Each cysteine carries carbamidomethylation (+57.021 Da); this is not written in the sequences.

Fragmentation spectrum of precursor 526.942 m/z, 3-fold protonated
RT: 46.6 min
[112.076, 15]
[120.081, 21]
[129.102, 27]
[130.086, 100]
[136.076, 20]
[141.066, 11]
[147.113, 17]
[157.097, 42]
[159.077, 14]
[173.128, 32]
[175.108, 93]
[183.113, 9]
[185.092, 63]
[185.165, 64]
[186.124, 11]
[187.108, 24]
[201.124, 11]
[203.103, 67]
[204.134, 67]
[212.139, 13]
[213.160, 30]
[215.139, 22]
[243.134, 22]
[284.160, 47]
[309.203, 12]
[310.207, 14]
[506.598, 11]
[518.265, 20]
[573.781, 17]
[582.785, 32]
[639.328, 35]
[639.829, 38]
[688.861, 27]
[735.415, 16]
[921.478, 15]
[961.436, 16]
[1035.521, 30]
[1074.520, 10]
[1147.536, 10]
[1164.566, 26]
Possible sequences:
  TTVIENGEIRFN(deam)GK	very high
PTMs: deamidation on N12; Elemental formula: C68H111N19O24; Calculated monoisotopic mass: 1577.8049 Da; Intensity explained: 85%; Cleavages seen: 8 of 13; Protein match: Homeobox protein DLX-6 (DLX6, P56179); Precursor neutral mass: 1577.804 Da
Matched peaks:
* 130.086 = y1-NH3
* 175.108 = a2
* 204.134 = y2
* 203.103 = b2
* 185.165 = VI-CO internal
* 185.092 = b2-H2O
* 284.160 = b3-H2O
* 639.829 = y11^2 iso1
* 639.328 = y11^2
* 173.128 = TV-CO internal
* 582.785 = y10^2
* 213.160 = VI internal
* 1035.521 = y9
* 129.102 = y1-H2O
* 688.861 = y12^2
* 1164.566 = y10
* 187.108 = y2-NH3
* 243.134 = IE internal
* 215.139 = IE-CO internal
* 120.081 = F immonium
* 518.265 = y9^2
* 573.781 = y10-H2O^2
* 147.113 = y1
* 735.415 = y6
* 921.478 = y8
* 201.124 = TV internal
* 186.124 = y2-H2O
* 1147.536 = y10-NH3
* 183.113 = TV-H2O internal

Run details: Sample source (organism): Homo sapiens. The sample: material: cells; method: Q Exactive LC-MS/MS. Method used for fragmentation: HCD.